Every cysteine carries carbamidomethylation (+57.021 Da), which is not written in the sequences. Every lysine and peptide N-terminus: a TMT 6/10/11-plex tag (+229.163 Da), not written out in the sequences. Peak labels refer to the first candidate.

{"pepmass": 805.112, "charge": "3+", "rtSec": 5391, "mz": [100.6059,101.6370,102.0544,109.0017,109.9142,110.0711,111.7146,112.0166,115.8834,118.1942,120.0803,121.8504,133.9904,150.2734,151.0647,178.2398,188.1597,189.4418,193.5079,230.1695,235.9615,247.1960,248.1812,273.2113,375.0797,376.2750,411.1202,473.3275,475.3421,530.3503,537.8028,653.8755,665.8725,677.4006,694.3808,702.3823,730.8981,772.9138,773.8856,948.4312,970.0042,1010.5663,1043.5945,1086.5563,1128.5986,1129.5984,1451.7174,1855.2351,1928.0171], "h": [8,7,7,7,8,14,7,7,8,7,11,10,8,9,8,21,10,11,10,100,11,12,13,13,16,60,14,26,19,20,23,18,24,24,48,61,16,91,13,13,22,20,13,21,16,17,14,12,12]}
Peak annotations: y1 376.2750 | y2 475.3421 | y4 677.4006 | y7 1010.5663 | b5++ 537.8028 | b8++ 702.3823 | b9++ 730.8981 | b13++ 970.0042 | Imm-E 102.0544 | tag ion 230.1695
ID: CTKPELTN(deam)GYISDVK
Certainty: fair, 75%
Competing matches: anything else (speculative, 25%)
Precursor neutral mass: 2412.314 Da

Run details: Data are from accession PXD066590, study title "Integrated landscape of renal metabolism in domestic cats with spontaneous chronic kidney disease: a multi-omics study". Derived from Felis catus. The enzyme used for digestion was trypsin. The spectra were recorded on Orbitrap Fusion Lumos.